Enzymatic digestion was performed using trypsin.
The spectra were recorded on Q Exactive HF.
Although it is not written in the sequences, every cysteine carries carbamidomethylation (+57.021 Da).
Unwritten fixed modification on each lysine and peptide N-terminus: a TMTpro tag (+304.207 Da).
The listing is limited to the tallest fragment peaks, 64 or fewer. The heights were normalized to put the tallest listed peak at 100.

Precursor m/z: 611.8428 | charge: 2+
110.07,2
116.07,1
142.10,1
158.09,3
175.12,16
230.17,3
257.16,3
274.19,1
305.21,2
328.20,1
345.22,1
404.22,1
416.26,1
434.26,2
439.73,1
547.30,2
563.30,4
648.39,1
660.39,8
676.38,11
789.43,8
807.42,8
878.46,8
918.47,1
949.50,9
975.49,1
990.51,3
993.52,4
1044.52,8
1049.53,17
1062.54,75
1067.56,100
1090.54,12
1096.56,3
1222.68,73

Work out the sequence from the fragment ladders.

The 2+ precursor ion, m/z 611.8428, has neutral mass 1221.671 Da.

y series, C-terminal residue first, counted from water plus a proton (19.018):
y1 175.12: +156.10 = R
y2 274.19: +99.07 = V
y3 345.22: +71.03 = A
y4 416.26: +71.04 = A
y5 547.30: +131.04 = M
y6 660.39: +113.09 = L/I
y7 789.43: +129.04 = E
The gap from the last y ion to the whole peptide (MH+) is 433.25, which corresponds to E with the terminal +304.21

Stepping through the b ions from the N-terminus, beginning from a proton (1.007):
b1 434.26: +433.25 = E with the terminal +304.21
b2 563.30: +129.04 = E
b3 676.38: +113.08 = L/I
b4 807.42: +131.04 = M
b5 878.46: +71.04 = A
b6 949.50: +71.04 = A
Gap between the last b ion and the whole peptide (MH+, less water): 255.17 = a gap, perhaps R + V

Peptide matched to the spectrum: EELMAAVR, computed mass 1221.671 Da. The steps do not tell L from I, so the letters chosen there are not shown by the ladders.

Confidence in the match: confident
Fragment ions: 1222.68 is precursor, 175.12 is y1, 676.38 is b3, 949.50 is b6, 878.46 is b5, 789.43 is y7, 807.42 is b4, 660.39 is y6, 563.30 is b2, 257.16 is y2-NH3, 158.09 is y1-NH3, 434.26 is b1, 547.30 is y5, 305.21 is cleaved tag, 274.19 is y2, 345.22 is y3, 416.26 is y4, 328.20 is y3-NH3, 648.39 is a3